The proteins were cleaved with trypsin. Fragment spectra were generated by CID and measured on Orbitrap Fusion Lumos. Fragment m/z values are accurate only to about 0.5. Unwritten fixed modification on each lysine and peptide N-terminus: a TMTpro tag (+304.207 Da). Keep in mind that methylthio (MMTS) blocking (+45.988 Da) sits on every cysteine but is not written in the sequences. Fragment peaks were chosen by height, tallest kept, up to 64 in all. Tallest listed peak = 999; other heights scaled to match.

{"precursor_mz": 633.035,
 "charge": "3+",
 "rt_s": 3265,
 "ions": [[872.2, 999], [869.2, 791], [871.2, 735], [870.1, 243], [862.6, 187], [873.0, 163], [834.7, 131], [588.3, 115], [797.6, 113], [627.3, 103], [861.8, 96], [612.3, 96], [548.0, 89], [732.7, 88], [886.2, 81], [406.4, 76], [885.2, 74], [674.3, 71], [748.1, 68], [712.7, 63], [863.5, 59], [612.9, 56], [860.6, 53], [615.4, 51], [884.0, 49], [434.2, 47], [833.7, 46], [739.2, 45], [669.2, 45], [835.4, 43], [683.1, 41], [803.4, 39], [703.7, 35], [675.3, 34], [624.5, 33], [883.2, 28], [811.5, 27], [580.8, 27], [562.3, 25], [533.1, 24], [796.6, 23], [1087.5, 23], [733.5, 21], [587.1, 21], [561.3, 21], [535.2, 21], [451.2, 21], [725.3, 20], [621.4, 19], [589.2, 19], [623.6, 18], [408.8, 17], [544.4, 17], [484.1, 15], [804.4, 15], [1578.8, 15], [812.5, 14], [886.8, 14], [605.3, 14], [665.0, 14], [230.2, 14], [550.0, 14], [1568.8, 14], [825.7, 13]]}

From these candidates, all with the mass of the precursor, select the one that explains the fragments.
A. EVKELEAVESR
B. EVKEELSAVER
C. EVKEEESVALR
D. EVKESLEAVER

Option: B; peptide: EVKEELSAVER. Number of matched b and y ions: 9 for A, 14 for B, 9 for C and 10 for D.

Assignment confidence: very strong, 99%
Peak identities: 561.3 y5+, 674.3 y6+, 803.4 y7+, 683.1 y9++, 732.7 y10++, 434.2 b1+, 533.1 b2+, 548.0 b4++, 612.3 b5++, 669.2 b6++, 712.7 b7++, 748.1 b8++, 797.6 b9++, 861.8 b10++, 406.4 a1+, 627.3 prec-H2O+++, 675.3 y6+ 13C, 804.4 y7+ 13C